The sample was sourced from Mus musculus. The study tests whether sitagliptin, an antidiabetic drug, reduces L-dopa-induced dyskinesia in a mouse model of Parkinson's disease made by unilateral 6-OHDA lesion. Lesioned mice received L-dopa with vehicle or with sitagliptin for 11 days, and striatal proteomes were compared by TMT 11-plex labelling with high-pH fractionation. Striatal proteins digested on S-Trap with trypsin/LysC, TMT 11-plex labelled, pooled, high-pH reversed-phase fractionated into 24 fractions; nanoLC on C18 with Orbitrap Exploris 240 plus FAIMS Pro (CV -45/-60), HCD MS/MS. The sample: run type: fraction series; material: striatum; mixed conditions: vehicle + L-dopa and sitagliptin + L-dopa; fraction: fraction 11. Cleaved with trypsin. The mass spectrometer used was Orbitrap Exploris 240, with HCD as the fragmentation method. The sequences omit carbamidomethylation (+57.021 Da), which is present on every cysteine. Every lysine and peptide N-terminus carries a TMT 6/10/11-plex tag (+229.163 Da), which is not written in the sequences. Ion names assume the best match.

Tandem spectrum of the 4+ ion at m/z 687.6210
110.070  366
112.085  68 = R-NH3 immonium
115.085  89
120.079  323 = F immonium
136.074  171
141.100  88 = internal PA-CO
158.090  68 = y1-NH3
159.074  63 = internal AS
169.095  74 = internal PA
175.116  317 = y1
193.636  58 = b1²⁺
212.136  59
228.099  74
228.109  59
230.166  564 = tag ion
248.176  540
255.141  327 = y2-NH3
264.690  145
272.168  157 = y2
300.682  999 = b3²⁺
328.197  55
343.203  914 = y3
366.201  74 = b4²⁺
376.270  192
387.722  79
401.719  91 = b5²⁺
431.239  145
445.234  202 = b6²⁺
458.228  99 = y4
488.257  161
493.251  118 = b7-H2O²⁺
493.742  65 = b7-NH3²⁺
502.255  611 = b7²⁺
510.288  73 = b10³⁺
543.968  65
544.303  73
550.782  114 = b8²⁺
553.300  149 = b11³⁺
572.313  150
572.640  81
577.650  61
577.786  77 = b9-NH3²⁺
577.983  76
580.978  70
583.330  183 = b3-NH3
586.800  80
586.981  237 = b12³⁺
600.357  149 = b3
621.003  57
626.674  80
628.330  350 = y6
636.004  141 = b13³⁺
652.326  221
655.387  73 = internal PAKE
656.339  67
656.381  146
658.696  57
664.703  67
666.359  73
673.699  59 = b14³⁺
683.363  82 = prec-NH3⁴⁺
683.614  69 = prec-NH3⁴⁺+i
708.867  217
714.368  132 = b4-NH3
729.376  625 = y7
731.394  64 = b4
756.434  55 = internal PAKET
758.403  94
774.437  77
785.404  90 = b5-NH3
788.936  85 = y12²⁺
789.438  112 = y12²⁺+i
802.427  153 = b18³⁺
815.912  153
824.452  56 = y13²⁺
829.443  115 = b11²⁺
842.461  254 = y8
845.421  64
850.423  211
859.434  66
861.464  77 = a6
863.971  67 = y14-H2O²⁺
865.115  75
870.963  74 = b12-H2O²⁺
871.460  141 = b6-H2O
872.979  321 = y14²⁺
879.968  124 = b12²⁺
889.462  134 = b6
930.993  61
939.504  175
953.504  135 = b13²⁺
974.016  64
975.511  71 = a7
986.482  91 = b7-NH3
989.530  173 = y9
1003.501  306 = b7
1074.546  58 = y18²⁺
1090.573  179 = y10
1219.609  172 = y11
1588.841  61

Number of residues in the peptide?
Peptide length = 21 residues.

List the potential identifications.
RVDMASNPAKETFITGLDAPR
Estimated probability: 99%
Close rivals: none found